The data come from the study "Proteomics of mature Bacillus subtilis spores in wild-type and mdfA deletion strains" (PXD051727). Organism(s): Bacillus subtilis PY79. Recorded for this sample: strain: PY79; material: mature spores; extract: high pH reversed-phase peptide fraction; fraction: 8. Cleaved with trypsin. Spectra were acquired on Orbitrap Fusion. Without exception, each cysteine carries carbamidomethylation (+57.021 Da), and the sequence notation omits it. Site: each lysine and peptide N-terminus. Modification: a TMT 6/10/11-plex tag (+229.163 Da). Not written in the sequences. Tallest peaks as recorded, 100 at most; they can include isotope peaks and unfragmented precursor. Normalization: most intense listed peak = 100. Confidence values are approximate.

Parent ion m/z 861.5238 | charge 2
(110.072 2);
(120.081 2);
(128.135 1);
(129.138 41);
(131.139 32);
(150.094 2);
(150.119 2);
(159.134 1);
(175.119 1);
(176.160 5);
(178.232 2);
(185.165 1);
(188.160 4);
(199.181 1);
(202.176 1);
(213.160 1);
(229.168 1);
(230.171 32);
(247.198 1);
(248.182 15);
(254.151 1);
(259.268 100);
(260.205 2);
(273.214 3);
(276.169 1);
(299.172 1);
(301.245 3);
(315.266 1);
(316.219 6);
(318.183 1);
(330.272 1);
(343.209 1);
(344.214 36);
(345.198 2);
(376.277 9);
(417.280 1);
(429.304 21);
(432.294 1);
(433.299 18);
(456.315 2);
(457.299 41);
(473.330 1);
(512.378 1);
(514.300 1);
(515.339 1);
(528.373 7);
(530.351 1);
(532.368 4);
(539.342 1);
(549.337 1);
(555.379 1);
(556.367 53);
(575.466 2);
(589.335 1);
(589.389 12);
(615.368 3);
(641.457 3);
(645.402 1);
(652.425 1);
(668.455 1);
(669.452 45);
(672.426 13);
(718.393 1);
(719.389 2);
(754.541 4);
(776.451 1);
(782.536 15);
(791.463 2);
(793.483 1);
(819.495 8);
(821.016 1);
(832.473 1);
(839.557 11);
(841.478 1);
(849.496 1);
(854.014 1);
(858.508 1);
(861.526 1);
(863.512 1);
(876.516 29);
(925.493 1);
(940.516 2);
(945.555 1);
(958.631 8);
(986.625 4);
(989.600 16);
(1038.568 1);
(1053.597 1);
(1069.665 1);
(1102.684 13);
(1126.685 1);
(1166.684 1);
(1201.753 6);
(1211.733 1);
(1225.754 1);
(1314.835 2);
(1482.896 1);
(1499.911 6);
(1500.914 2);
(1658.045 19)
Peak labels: imm. F at 120.081, reporter at 128.135, reporter at 129.138, reporter at 131.139, IV-28 internal at 185.165, IV internal at 213.160, intact tag at 230.171, a1 at 316.219, IGF internal at 318.183, b1 at 344.214, y1 at 376.277, a2 at 429.304, y2 at 433.299, b2 at 457.299, y3-17 at 515.339, a3 at 528.373, y3 at 532.368, b3-17 at 539.342, b3 at 556.367, y4 at 589.389, a4 at 641.457, b4-17 at 652.425, b4 at 669.452, y5-64 at 672.426, a5 at 754.541, b5 at 782.536, y6-64 at 819.495, b6 at 839.557, precursor(2+) at 861.526, y7-64 at 876.516, y7 at 940.516, a7 at 958.631, b7 at 986.625, y8-64 at 989.600, y8 at 1053.597, b8-64 at 1069.665, y9-64 at 1102.684, b9-64 at 1126.685, y9 at 1166.684, y10-64 at 1201.753, b10-64 at 1225.754, y11-64 at 1314.835
Proposed peptides:
- NIVLIGFM[Oxidation]GVGK (confidence 99%)
Modified residues: oxidation on M8; Calculated mass: 1721.0315 Da; Explained intensity: 70%; Cleavages seen: 11 of 11; Protein: Shikimate kinase (aroK, P37944); Taxon: Bacillus subtilis; Observed mass: 1721.033 Da